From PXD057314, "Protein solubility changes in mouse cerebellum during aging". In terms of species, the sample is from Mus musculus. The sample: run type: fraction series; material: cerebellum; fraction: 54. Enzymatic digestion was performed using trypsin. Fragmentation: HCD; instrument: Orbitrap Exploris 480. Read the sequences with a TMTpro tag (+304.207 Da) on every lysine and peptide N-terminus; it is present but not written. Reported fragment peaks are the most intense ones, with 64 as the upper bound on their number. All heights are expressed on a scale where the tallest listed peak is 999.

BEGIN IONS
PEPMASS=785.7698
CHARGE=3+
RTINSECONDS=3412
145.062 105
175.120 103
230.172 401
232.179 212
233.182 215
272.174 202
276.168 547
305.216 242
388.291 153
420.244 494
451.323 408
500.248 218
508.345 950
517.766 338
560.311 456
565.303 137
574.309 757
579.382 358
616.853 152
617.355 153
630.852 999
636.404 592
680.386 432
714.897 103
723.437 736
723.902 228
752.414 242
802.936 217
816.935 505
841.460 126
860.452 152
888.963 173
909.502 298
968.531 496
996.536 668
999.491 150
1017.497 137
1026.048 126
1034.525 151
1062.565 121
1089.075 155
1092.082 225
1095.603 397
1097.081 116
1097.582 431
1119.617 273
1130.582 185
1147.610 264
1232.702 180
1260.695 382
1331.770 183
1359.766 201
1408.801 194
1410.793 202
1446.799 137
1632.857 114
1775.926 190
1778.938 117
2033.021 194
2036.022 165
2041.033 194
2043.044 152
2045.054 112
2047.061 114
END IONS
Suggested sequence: DERNQSIIVSGESGAGK
Confidence: confident, 99%
Mods: only the fixed ones
Elemental formula: C86[13C]14H169N25[15N]4O35
Calculated monoisotopic mass: 2354.2687 Da
Mass error: +8.0 ppm
Matched intensity: 67%
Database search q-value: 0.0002
Source protein: Unconventional myosin-Va (Myo5a, Q99104)
Position in protein: 153-169
Species: Mus musculus
Measured neutral mass: 2354.288 Da
Assignments:
630.85 b8^2
508.35 y2
574.31 b7^2
723.44 y5
996.54 y8
636.40 y4
816.94 b12^2
968.53 y16^2
420.24 b1
680.39 b9^2
451.32 y1
1095.60 y9
1260.70 b8
579.38 y3
517.77 b6^2
909.50 y7
1119.62 a7
1147.61 b7
305.22 cleaved tag
752.41 b11^2
723.90 b10^2
1359.77 b9
1408.80 y12
1130.58 b7-NH3
1331.77 a9
1232.70 a8
888.96 b14^2
860.45 b13^2
1034.53 b6
565.30 b7-H2O^2
1017.50 b6-NH3
1446.80 b10
1632.86 b12
145.06 SG internal
714.90 b10-H2O^2